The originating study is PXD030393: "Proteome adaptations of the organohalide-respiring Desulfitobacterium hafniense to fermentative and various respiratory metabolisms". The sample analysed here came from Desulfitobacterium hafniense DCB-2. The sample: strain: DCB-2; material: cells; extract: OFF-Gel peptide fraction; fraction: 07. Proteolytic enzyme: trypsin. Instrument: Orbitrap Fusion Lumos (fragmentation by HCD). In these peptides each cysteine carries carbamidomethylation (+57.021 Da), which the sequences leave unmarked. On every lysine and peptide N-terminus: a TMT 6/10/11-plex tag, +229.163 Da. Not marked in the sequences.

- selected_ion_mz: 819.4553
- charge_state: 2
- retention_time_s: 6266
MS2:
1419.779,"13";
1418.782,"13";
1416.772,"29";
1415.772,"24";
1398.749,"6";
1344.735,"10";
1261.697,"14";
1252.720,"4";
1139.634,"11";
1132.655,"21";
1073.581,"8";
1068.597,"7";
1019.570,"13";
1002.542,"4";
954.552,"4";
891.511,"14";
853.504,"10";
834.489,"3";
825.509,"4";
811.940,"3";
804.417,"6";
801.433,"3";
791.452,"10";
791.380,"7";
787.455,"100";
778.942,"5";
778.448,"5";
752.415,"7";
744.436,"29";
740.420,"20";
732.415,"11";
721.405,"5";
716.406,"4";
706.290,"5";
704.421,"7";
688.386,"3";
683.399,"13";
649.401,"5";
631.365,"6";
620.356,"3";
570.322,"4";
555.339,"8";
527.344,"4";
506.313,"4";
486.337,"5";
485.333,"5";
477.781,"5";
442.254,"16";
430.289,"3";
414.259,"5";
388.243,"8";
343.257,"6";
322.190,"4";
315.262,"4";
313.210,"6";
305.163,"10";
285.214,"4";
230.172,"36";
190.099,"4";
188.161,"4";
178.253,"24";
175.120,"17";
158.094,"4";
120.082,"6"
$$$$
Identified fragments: y1 = 175.12, y2 = 322.19, y4 = 506.31, y5 = 620.36, y6 = 721.41, y7 = 834.49, y8 = 891.51, y9 = 1019.57, y10 = 1132.66, y11 = 1261.70, b5 = 804.42, y1-17 = 158.09, y2-17 = 305.16, y9-17 = 1002.54, b2-64 = 442.25, b3-64 = 555.34, b4-64 = 683.40, b5-64 = 740.42, b6-64 = 853.50, b7-64 = 954.55, b8-64 = 1068.60, b9-64 = 1139.63, b10-64 = 1252.72, parent-64^2 = 787.46, imm(F) = 120.08, intact tag = 230.17
Matches: {"M[Oxidation]ELQGITNALFR": 0.99}
Mods: oxidation on M1; Monoisotopic mass: 1636.8810 Da; Mass error: +9.2 ppm; Intensity explained: 54%; Bonds covered: 10 of 11; From protein: Histidine kinase (Dhaf_0099, B8FY63); Taxon: Desulfitobacterium hafniense; Neutral mass: 1636.896 Da; Order taken from the database: A9-L10